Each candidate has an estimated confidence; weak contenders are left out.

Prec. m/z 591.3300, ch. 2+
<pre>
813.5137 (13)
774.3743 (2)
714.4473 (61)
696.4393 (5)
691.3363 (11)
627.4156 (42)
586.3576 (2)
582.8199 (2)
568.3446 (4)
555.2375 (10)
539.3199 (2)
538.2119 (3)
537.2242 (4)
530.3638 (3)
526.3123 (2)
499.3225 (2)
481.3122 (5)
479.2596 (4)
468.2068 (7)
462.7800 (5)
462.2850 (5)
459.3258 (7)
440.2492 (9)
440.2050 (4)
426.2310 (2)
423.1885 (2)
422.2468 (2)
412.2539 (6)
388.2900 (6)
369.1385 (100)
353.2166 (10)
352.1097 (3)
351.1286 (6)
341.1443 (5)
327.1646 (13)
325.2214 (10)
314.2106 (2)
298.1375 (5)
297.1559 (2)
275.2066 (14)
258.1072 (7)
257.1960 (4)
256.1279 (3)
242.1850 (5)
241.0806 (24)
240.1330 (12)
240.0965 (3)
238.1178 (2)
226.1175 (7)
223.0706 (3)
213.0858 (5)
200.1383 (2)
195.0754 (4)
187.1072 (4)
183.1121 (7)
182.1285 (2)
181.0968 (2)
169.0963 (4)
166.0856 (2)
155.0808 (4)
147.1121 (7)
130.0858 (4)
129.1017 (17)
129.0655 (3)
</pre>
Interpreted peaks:
- y1+ +K, 147.1121
- y2+ +K, 275.2066
- y3+ +I, 388.2900
- y4+ +A, 459.3258
- y5+ +A, 530.3638
- y6+ +P, 627.4156
- y6++, 314.2106
- y7+ +S, 714.4473
- y8+ +V, 813.5137
- b2+ +(pyro)-QE, 241.0806
- b3+ +Q, 369.1385
- b4+ +V, 468.2068
- b5+ +S, 555.2375
- y1-H2O+, 129.1017
- y1-NH3+, 130.0858
- y2-H2O+, 257.1960
- y7-H2O+, 696.4393
- y9-H2O++, 462.2850
- y9-NH3++, 462.7800
- b2-H2O+, 223.0706
- b3-H2O+, 351.1286
- b3-NH3+, 352.1097
- b5-H2O+, 537.2242
- b5-NH3+, 538.2119
- a2+, 213.0858
- a3+, 341.1443
- internal PA, 169.0963
- internal VS, 187.1072
- internal SPA-H2O, 238.1178
- internal EQ-H2O, 240.0965
- internal PAA, 240.1330
- internal IK, 242.1850
- internal SPA, 256.1279
- internal EQ, 258.1072
- internal SPAA, 327.1646
- internal PAAI, 353.2166
- internal PAAIK, 481.3122
Rank 1: (pyro)-QEQVSPAAIKK
Confidence in the match: 99%
Error: +0.2 ppm | Backbone bonds with an ion: 9 of 10 | Source protein: Pyrroline-5-carboxylate reductase 1, mitochondrial (PYCR1, P32322) | Protein's organism: Homo sapiens

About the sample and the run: Organism of origin: Homo sapiens. Which fragmentation method? HCD.